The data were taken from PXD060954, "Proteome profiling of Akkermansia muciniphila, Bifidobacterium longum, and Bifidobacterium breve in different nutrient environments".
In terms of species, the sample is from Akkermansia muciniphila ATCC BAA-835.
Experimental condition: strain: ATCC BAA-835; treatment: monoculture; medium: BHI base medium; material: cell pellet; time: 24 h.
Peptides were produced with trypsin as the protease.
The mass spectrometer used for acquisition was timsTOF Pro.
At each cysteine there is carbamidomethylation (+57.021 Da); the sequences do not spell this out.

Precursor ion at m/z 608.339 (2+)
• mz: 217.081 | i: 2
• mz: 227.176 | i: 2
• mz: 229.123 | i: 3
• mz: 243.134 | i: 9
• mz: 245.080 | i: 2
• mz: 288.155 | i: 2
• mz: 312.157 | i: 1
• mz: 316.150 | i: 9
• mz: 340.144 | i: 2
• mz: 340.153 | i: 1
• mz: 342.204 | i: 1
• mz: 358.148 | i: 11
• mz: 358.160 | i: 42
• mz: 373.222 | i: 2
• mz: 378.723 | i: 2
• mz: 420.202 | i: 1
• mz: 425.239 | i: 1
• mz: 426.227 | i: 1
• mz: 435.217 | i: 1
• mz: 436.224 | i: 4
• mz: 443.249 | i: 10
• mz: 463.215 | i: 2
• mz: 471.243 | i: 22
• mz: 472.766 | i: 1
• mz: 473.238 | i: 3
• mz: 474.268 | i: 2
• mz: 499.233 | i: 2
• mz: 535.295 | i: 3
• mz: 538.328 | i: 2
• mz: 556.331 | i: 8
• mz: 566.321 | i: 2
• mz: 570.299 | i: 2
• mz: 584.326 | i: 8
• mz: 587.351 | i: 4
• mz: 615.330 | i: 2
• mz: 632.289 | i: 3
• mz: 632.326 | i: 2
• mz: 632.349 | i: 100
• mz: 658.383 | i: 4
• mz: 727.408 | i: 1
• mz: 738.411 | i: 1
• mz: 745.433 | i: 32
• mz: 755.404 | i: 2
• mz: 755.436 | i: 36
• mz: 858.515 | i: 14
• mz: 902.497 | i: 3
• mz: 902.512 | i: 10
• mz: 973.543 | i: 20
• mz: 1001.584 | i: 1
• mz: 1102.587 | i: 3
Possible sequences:
1. IEDILPVFNR (99%)
PTMs: none | Molecular formula: C56H90N14O16 | Monoisotopic mass: 1214.6659 Da | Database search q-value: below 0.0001 | Protein's organism: Akkermansia muciniphila | Residues whose order the peaks leave open: F8-R10
Fragment ions:
y5: 632.349
b3: 358.160
y6: 745.433
b4: 471.243
y8: 973.543
y7: 858.515
a4: 443.249
b2: 243.134
b5: 584.326
a5: 556.331
y3: 436.224
y4: 535.295
y9: 1102.587
internal IL: 227.176
b5-H2O: 566.321
y6^2: 373.222
b3-H2O: 340.153
internal DIL: 342.204
Likely co-fragmented peptide: TDVFPALDLAR (2+, m/z 609.33): b2 217.081, b3 316.150, b4 463.215, y4 474.268, y5 587.351, y6 658.383, y7 755.436, y8 902.512